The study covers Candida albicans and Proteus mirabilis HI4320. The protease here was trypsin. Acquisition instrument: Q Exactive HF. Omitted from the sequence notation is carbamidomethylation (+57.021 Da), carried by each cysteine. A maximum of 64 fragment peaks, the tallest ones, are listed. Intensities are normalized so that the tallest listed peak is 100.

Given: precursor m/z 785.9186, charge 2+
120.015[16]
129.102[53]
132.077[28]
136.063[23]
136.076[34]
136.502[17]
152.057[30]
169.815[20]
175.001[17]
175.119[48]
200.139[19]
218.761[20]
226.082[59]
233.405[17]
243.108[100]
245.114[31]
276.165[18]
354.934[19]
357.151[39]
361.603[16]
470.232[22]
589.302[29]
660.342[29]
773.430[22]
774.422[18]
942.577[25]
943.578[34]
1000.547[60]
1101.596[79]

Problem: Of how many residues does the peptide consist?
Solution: Residues: 16.

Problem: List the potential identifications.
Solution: NQNITGGILAGGQATR - secure, 99%

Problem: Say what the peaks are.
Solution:
243.108 b2
1101.596 y12
1000.547 y11
226.082 b2-NH3
175.119 y1
357.151 b3
589.302 y6
660.342 y7
773.430 y8
470.232 b4
276.165 y2

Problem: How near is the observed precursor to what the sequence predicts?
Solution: Using the theoretical m/z of 785.9184, one obtains an error of +0.2 ppm.

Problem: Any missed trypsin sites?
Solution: Zero.

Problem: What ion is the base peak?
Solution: Identity of m/z 243.108: b2 - the first 2 residues (NQ), charge 1+.